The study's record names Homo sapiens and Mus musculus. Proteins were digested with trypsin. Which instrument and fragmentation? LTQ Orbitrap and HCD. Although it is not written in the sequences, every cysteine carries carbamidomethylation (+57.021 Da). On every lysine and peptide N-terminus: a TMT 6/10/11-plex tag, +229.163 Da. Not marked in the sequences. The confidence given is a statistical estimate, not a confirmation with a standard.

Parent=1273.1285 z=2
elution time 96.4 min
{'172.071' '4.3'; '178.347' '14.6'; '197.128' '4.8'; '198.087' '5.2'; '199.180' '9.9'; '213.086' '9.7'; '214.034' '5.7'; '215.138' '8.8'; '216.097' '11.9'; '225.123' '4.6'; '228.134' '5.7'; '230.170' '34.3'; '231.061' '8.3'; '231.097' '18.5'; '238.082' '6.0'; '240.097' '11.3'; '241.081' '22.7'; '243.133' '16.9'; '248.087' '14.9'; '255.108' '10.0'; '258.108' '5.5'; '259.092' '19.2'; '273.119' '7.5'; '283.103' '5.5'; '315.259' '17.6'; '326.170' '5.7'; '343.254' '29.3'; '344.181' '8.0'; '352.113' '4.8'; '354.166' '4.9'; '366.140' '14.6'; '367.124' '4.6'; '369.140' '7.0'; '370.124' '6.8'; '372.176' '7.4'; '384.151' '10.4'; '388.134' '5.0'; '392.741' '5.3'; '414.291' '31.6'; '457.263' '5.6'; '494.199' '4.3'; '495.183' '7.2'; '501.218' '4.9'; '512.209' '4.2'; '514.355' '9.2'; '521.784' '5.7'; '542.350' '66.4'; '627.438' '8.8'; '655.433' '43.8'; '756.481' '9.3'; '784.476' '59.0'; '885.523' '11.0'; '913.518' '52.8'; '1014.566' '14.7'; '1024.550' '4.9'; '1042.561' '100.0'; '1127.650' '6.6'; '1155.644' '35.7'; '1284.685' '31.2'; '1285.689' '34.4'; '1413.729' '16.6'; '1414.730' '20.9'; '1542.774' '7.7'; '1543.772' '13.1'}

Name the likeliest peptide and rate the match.
1) IAQLEEELEEEQGNTELIND, high, 90%

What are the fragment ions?
y2 (248.087) | b1 (343.254) | b2 (414.291) | b3 (542.350) | b4 (655.433) | b5 (784.476) | b6 (913.518) | b7 (1042.561) | b8 (1155.644) | b9 (1284.685) | b10 (1413.729) | b11 (1542.774) | y2-NH3 (231.061) | b7-H2O (1024.550) | a1 (315.259) | a3 (514.355) | a4 (627.438) | a5 (756.481) | a6 (885.523) | a7 (1014.566) | a8 (1127.650) | int GN (172.071) | int NT-H2O (198.087) | int TE-H2O (213.086) | int LE-CO (215.138) | int NT (216.097) | int LE-H2O (225.123) | int IN (228.134) | int TE (231.097) | int EQ-H2O (240.097) | int EE-H2O (241.081) | int LE (243.133) | int GNT-H2O (255.108) | int EQ (258.108) | int EE (259.092) | int GNT (273.119) | int TEL-H2O (326.170) | int TEL (344.181) | int LEE-H2O (354.166) | int EEE-H2O (370.124) | int LEE (372.176) | int EEE (388.134) | int TELI (457.263) | int LEEE (501.218) | whole tag (230.170) | b9 M+1 (1285.689) | b10 M+1 (1414.730) | b11 M+1 (1543.772)

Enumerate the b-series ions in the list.
b1, b2, b3, b4, b5, b6, b7, b8, b9, b10 and b11.

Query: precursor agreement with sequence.
Using the theoretical m/z of 1273.1214, one obtains an error of +5.6 ppm.

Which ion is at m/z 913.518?
The ion b6 gives the peak at m/z 913.518; it corresponds to the first 6 residues (IAQLEE), charge 1+.